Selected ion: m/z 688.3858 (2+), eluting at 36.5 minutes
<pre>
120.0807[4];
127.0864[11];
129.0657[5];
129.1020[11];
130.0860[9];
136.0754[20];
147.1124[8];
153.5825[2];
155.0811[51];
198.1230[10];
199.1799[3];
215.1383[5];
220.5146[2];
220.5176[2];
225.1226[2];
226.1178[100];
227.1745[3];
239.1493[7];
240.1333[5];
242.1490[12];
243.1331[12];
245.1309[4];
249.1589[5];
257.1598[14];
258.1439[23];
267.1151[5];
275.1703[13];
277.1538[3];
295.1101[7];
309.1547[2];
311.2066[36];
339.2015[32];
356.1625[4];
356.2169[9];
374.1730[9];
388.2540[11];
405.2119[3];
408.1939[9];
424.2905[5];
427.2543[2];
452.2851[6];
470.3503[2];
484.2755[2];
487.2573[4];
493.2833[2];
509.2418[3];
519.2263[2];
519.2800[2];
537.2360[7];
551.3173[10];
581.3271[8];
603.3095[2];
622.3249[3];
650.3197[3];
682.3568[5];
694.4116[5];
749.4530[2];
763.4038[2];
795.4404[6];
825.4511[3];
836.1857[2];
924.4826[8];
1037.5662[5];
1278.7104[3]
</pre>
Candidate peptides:
  PGALIELMYIQK (99%)
Formula: C64H106N14O17S | Calculated monoisotopic mass: 1374.7581 Da | Share of listed intensity explained: 91% | Backbone bonds with an ion: 11 of 11 | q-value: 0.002 | Neutral mass: 1374.757 Da | Specificity: one end was not made by the enzyme
Fragment ions: 226.12 [b3], 155.08 [b2], 311.21 [a4], 339.20 [b4], 258.14 [y2-NH3], 136.08 [Imm-Y], 257.16 [y2-H2O], 275.17 [y2], 243.13 [internal IE], 242.15 [internal IQ], 388.25 [y3], 129.10 [y1-H2O], 127.09 [a2], 551.32 [y4], 198.12 [a3], 356.22 [internal LIE], 130.09 [y1-NH3], 374.17 [internal ELM], 408.19 [internal LMY], 924.48 [y7], 581.33 [b6], 147.11 [y1], 537.24 [internal ELMY], 295.11 [internal MY], 452.29 [b5], 795.44 [y6], 215.14 [internal IE-CO], 424.29 [a5], 1037.57 [y8], 249.16 [internal YI-CO], 267.12 [internal MY-CO], 129.07 [internal GA], 682.36 [y5], 694.41 [b7], 356.16 [internal ELM-H2O], 487.26 [internal IELM], 245.13 [internal LM], 405.21 [internal YIQ], 825.45 [b8], 277.15 [internal YI], 199.18 [internal LI-CO], 227.17 [internal LI], 1278.71 [y11], 225.12 [internal IE-H2O], 427.25 [internal ALIE]

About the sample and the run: Species in the dataset: Candidatus Kuenenia stuttgartensis and Candidatus Brocadia sapporoensis. Recorded for this sample: material: enrichment culture biomass. The sample was digested using trypsin. MS2 spectra: HCD, acquired on Q Exactive.